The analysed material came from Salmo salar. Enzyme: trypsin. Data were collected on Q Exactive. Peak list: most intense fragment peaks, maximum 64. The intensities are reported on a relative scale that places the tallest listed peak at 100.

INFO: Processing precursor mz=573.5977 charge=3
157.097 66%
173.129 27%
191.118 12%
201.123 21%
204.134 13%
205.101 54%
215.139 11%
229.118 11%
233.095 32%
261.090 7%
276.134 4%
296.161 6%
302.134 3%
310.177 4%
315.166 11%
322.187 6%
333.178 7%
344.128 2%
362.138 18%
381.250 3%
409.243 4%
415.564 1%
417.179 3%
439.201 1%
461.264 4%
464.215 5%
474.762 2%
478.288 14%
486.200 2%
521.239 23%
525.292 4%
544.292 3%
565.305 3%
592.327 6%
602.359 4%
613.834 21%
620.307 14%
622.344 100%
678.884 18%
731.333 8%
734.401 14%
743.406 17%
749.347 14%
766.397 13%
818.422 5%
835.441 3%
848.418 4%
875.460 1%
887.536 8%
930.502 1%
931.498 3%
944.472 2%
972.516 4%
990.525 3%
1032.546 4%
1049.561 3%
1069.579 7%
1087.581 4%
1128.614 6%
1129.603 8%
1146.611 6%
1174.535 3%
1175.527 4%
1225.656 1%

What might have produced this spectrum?
#1 AFGYSVDMVEVGMEGK [almost certain, 99%]

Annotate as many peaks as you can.
521.239 y5; 749.347 y7; 620.307 y6; 204.134 y2; 191.118 a2; 315.166 y3-18; 731.333 y7-18; 333.178 y3; 464.215 y4; 848.418 y8; 276.134 b3; 439.201 b4

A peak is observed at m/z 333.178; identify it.
At m/z 333.178 the ion is y3, which denotes the last 3 residues (EGK), charge 1+.

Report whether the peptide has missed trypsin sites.
There are none.

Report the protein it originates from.
Apolipoprotein B-100 (LOC123723740, A0A1S3M8S7), residues 651 to 666; the same sequence is also encoded elsewhere (other genes: 1).